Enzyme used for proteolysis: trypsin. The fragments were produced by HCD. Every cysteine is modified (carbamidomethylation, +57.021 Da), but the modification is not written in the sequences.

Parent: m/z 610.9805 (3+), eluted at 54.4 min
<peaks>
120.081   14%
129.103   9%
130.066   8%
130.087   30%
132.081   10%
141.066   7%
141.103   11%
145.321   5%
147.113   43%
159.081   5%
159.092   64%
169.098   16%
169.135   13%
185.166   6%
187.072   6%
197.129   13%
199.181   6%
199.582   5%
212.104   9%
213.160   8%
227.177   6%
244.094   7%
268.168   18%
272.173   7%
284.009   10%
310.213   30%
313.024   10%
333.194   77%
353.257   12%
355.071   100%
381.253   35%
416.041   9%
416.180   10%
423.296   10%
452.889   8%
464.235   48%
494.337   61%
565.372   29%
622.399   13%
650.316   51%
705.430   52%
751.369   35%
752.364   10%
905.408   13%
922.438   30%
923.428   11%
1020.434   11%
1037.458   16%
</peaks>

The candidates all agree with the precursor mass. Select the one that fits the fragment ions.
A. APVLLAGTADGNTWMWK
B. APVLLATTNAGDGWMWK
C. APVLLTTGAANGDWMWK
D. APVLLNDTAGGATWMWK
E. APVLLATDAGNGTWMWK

Which one? A, APVLLAGTADGNTWMWK.

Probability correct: 99%
Ions assigned:
y1	147.113
y2	333.194
y3	464.235
y4	650.316
y5	751.369
y7	922.438
y8	1037.458
b2	169.098
b3	268.168
b4	381.253
b5	494.337
b6	565.372
b7	622.399
y1-H2O	129.103
y1-NH3	130.087
y7-NH3	905.408
y8-NH3	1020.434
b8-H2O	705.430
a2	141.103
a4	353.257
internal PV-CO	169.135
internal VL-CO	185.166
internal AD	187.072
internal PV	197.129
internal LL-CO	199.181
internal VL	213.160
internal LL	227.177
internal ADG	244.094
internal PVL	310.213
internal PVLL	423.296
Imm-W	159.092